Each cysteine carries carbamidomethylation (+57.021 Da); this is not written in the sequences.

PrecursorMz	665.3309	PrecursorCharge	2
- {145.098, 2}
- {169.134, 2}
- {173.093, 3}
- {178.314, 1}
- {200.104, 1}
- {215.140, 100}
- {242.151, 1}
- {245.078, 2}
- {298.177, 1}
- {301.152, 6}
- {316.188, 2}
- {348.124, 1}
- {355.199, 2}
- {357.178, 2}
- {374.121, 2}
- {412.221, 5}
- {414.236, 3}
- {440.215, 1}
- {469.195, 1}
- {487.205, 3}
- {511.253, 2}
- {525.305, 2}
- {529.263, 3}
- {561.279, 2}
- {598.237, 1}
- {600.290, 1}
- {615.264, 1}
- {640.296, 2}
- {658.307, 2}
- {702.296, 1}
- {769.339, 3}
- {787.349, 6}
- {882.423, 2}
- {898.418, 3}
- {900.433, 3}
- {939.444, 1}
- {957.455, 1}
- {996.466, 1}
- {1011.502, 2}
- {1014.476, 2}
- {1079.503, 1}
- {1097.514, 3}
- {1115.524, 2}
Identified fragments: 145.098 = a2, 173.093 = b2, 200.104 = int(AQ), 215.140 = y2, 242.151 = int(QL), 245.078 = int(DE), 298.177 = y3-H2O, 301.152 = b3, 316.188 = y3, 355.199 = y4-H2O, 357.178 = int(QLD), 374.121 = int(DEE), 412.221 = y5-H2O, 414.236 = b4, 487.205 = int(LDEE), 511.253 = b5-H2O, 525.305 = y6-H2O, 529.263 = b5, 640.296 = b6-H2O, 658.307 = b6, 769.339 = b7-H2O, 787.349 = b7, 882.423 = b8-H2O, 898.418 = y9-H2O, 900.433 = b8, 939.444 = b9-H2O, 957.455 = b9, 996.466 = b10-H2O, 1011.502 = y10-H2O, 1014.476 = b10, 1097.514 = b11-H2O, 1115.524 = b11
Interpretation: TAQLDEELGGTPV [99%]
Explained intensity: 92%
Bond coverage: 10 of 12
Neutral mass: 1328.647 Da
Peptide ends: one end was not made by the enzyme
Stretches of unproven order: T1-A2, P12-V13

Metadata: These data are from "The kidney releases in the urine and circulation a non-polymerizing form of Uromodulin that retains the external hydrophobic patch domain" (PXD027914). Species sampled: Homo sapiens. Sample conditions: method: Orbitrap Fusion Lumos, chymotrypsin digest, EThcD. Protease for the digest: chymotrypsin. MS2 fragmentation method: HCD.